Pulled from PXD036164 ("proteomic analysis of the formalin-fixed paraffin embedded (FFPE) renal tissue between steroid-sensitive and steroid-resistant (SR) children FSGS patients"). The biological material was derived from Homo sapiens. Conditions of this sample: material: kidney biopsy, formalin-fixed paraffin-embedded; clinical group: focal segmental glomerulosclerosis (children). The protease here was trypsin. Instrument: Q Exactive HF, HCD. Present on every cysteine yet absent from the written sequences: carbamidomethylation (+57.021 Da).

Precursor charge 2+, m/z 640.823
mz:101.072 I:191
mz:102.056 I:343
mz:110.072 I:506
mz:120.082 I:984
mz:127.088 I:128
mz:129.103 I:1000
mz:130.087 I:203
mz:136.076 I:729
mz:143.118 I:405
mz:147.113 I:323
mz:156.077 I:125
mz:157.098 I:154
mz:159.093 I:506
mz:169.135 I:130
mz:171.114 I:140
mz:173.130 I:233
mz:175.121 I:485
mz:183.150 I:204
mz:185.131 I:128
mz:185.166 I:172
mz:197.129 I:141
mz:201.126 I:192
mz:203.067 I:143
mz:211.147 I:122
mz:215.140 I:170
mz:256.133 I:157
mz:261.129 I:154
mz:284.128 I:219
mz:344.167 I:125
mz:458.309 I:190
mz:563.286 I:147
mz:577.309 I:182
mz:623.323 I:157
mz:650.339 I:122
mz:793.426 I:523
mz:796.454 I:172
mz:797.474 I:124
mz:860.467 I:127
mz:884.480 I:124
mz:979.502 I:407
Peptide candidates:
1. DSVWGYDLGLR (99%)
Modifications: none
Chemical formula: C58H85N15O18
Calculated mass: 1279.6197 Da
Intensity explained: 30%
Backbone bonds with an ion: 5 of 10
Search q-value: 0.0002
From protein: Myogenesis-regulating glycosidase (MYORG, Q6NSJ0)
Residues: 522-532
Protein's organism: Homo sapiens
Order not shown by the fragments: D1-S2, G5-D7, L8-L10
Fragment matches:
mz:101.072 I:191 id:?
mz:102.056 I:343 id:?
mz:110.072 I:506 id:?
mz:120.082 I:984 id:?
mz:127.088 I:128 id:?
mz:129.103 I:1000 id:?
mz:130.087 I:203 id:?
mz:136.076 I:729 id:imm(Y)
mz:143.118 I:405 id:?
mz:147.113 I:323 id:?
mz:156.077 I:125 id:?
mz:157.098 I:154 id:?
mz:159.093 I:506 id:imm(W)
mz:169.135 I:130 id:?
mz:171.114 I:140 id:?
mz:173.130 I:233 id:?
mz:175.121 I:485 id:y1
mz:183.150 I:204 id:?
mz:185.131 I:128 id:?
mz:185.166 I:172 id:?
mz:197.129 I:141 id:?
mz:201.126 I:192 id:?
mz:203.067 I:143 id:b2
mz:211.147 I:122 id:?
mz:215.140 I:170 id:?
mz:256.133 I:157 id:?
mz:261.129 I:154 id:?
mz:284.128 I:219 id:b3-H2O
mz:344.167 I:125 id:?
mz:458.309 I:190 id:y4
mz:563.286 I:147 id:?
mz:577.309 I:182 id:?
mz:623.323 I:157 id:?
mz:650.339 I:122 id:?
mz:793.426 I:523 id:y7
mz:796.454 I:172 id:?
mz:797.474 I:124 id:?
mz:860.467 I:127 id:?
mz:884.480 I:124 id:?
mz:979.502 I:407 id:y8